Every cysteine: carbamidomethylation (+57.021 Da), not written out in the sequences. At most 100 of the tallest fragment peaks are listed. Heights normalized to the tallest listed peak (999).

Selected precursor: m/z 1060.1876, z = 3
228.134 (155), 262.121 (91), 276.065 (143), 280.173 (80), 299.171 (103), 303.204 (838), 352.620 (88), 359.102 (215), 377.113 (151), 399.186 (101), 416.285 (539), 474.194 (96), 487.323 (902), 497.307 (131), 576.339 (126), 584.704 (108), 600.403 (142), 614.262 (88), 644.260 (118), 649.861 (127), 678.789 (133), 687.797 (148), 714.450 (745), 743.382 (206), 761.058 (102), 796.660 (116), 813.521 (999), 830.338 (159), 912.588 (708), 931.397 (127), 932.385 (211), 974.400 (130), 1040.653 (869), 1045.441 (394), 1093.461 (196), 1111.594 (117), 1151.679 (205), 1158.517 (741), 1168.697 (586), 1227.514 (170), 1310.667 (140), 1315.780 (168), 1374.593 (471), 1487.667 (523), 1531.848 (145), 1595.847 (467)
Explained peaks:
228.134,int(NL)
262.121,b2
276.065,int(CD)
299.171,int(NIA)
303.204,y3
359.102,int(CDT-H2O)
377.113,int(CDT)
416.285,y4
487.323,y5
576.339,y11-NH3²⁺
600.403,y6
614.262,b10-H2O²⁺
644.260,b5
678.789,b11-H2O²⁺
687.797,b11²⁺
714.450,y7
813.521,y8
830.338,b6
912.588,y9
931.397,b7
932.385,b15²⁺
1040.653,y10
1045.441,b8
1151.679,y11-NH3
1158.517,b9
1168.697,y11
1227.514,b10-H2O
1315.780,y12
1374.593,b11
1487.667,b12
1531.848,y14
Possible sequences:
1) FNMNHWTNLSELCDTFQQVVNIALVGK, probability 0.99
Backbone bonds with an ion: 19 of 26
Source protein: CTP synthase (ctps-1, A0A8S4QD99)
Location: 309-335
Measured neutral mass: 3177.541 Da

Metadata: Taxon: Caenorhabditis elegans. Sample conditions: material: whole worms; extract: tryptic digest of worm lysate. Enzyme: trypsin. The experiment used Q Exactive as its mass spectrometer.